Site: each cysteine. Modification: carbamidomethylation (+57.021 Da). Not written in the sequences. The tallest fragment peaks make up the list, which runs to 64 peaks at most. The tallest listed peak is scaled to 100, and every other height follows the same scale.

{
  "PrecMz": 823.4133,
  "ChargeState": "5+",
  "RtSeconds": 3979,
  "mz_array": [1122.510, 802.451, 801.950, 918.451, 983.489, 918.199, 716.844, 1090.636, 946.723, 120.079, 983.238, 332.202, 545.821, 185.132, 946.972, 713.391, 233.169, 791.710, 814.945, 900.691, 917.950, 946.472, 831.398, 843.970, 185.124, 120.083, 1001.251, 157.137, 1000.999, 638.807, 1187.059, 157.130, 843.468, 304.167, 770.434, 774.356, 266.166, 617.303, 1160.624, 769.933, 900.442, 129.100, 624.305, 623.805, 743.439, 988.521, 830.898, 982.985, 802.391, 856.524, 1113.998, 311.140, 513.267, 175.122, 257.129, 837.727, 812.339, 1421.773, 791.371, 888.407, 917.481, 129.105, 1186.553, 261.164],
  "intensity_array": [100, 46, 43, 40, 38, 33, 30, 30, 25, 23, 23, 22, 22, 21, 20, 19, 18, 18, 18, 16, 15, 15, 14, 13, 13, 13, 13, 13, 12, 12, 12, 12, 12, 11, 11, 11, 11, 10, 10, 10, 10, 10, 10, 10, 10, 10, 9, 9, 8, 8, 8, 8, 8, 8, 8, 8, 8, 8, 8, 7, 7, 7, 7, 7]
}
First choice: LAFIANLFNRYPALHKPENQDIDWGALEGETREER
Posterior probability: 0.90
Next best: none
Formula: C184H278N52O56; Theoretical neutral mass: 4112.0504 Da; Matched intensity: 33%; Cleavages seen: 12 of 34; Protein match: Plastin-2 (LCP1, P13796); Position in protein: 364-398; Taxon: Homo sapiens
What each peak is: 120.079 (immonium F) | 175.122 (y1) | 185.132 (b2) | 304.167 (y2) | 332.202 (b3) | 623.805 (y11++) | 624.305 (y11++ isotope) | 716.844 (y12++) | 743.439 (b7) | 774.356 (y13++) | 791.371 (y20+++) | 791.710 (y20+++ isotope) | 830.898 (y14++) | 831.398 (y14++ isotope) | 888.407 (y15++) | 1113.998 (y19-NH3++) | 1122.510 (y19++) | 1160.624 (b20-H2O++) | 1186.553 (y20++) | 1187.059 (y20++ isotope)

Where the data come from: Sample: Homo sapiens. Fragmentation by HCD.